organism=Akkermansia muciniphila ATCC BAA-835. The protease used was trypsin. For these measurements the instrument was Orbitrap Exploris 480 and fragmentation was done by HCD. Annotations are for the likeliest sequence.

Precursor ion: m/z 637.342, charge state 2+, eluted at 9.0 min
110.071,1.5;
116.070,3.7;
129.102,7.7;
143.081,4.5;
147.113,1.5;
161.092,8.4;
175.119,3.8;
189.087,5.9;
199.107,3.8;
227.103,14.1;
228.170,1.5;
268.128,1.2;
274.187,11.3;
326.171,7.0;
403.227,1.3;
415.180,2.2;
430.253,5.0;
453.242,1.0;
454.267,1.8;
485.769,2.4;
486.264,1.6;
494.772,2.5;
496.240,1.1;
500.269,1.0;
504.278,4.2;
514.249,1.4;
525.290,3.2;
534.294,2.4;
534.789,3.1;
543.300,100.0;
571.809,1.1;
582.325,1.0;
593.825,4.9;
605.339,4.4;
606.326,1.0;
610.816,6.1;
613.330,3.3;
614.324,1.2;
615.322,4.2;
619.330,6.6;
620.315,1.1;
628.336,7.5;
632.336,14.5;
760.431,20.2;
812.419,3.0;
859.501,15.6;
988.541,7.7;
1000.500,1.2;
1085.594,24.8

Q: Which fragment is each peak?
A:
175.119: y1
274.187: y2
403.227: y3
504.278: y4
632.336: y5
760.431: y6
859.501: y7
430.253: y7^2+
988.541: y8
494.772: y8^2+
1085.594: y9
543.300: y9^2+
593.825: y10^2+
189.087: b2
415.180: b4
514.249: b5
1000.500: b9
486.264: y4-H2O
614.324: y5-H2O
485.769: y8-H2O^2+
534.294: y9-H2O^2+
534.789: y9-NH3^2+
268.128: b3-H2O
496.240: b5-H2O
161.092: a2
628.336: p-H2O^2+
199.107: TP internal
227.103: PE internal
228.170: VK internal
326.171: PEV internal
454.267: PEVK internal
582.325: PEVKQ internal

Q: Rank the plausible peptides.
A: STPEVKQTEVR, probability 0.99

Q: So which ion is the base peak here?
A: m/z: 543.300 | Ion: y9^2+ | Description: the last 9 residues (PEVKQTEVR), charge 2+

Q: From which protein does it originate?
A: threonine ammonia-lyase (Amuc_0585, B2UPE5), residues 123 to 133.

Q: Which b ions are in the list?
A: b2, b4, b5 and b9.

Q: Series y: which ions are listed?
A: y1, y2, y3, y4, y5, y6, y7, y8, y9 and y10.